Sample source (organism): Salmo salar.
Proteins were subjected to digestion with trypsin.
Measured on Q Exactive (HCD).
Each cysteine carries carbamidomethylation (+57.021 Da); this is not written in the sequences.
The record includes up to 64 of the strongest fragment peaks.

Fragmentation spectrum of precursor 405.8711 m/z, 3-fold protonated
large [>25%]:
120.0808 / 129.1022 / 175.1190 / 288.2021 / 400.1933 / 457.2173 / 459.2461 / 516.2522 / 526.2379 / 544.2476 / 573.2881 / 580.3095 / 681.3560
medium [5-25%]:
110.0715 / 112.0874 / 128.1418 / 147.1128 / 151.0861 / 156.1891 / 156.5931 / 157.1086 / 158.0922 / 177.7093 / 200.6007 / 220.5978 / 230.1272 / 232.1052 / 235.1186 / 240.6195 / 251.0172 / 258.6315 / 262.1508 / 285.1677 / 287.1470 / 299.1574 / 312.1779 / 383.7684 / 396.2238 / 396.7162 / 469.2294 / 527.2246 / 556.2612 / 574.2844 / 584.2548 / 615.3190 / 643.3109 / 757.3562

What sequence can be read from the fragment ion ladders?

The neutral mass calculated from the precursor m/z 405.8711 and charge 3+ is 1214.591 Da.

y ions, from the C-terminus, starting at water plus a proton (19.018):
y1 175.1190: +156.1012 = R
y2 312.1779: +137.0589 = H
y3 459.2461: +147.0682 = F
y4 573.2881: +114.0420 = N
Going from the last y ion to the whole peptide (MH+): 642.31 = a gap that this step does not resolve

b series from the N-terminal end, starting value H+ (1.007):
b2 285.1677: +284.1604 = possibly Q + R (order not shown)
b3 400.1933: +115.0256 = D
b4 457.2173: +57.0240 = G
b5 544.2476: +87.0303 = S
b6 643.3109: +99.0633 = V
b7 757.3562: +114.0453 = N
From the final b ion to the whole peptide (MH+ minus water): 440.23 = a gap that this step does not resolve

Partial sequence: [gap 284.1604]DGSVNFHR.

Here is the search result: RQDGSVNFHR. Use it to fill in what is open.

- RQ: calculated 284.160, observed 284.1604
Calculated mass 1214.590 Da; observed 1214.591 Da.

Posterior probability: 0.99
Annotated peaks: 110.0715 is immonium H, 112.0874 is immonium R-NH3, 120.0808 is immonium F, 156.5931 is y2++, 157.1086 is y1-H2O, 158.0922 is y1-NH3, 175.1190 is y1, 200.6007 is b3++, 220.5978 is b4-NH3++, 230.1272 is y3++, 285.1677 is b2, 287.1470 is y4++, 312.1779 is y2, 400.1933 is b3, 457.2173 is b4, 459.2461 is y3, 516.2522 is a5, 526.2379 is b5-H2O, 527.2246 is b5-NH3, 544.2476 is b5, 556.2612 is y4-NH3, 573.2881 is y4, 615.3190 is a6, 643.3109 is b6, 757.3562 is b7